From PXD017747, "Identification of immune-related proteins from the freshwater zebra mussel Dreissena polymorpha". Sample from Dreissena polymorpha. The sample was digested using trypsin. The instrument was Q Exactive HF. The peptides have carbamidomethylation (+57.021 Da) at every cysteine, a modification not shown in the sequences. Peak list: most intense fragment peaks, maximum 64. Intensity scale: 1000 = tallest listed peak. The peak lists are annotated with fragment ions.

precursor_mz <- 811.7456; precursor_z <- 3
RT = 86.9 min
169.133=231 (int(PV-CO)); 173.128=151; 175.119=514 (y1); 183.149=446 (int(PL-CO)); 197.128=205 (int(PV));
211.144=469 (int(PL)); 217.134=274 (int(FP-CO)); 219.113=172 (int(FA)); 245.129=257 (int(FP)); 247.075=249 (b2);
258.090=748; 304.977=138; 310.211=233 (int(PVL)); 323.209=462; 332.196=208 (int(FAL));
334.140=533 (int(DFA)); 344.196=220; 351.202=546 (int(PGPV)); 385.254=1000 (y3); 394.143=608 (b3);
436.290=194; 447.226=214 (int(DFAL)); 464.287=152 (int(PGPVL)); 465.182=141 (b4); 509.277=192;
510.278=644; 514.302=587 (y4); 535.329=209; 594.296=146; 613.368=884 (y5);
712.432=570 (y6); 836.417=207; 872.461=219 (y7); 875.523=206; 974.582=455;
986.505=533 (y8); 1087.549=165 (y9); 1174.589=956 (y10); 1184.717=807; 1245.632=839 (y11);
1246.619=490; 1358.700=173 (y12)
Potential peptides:
#1 MDFALFPGPVLASTNCVVEPLR (prob. 99%)
Elemental formula: C110H173N27O31S2; Theoretical neutral mass: 2432.2232 Da; Error: -3.4 ppm; Intensity explained: 68%; Protein's organism: Dreissena polymorpha; Precursor neutral mass: 2432.215 Da; Order not fixed by the main ion series: M1-D2, L5-V10, P20-L21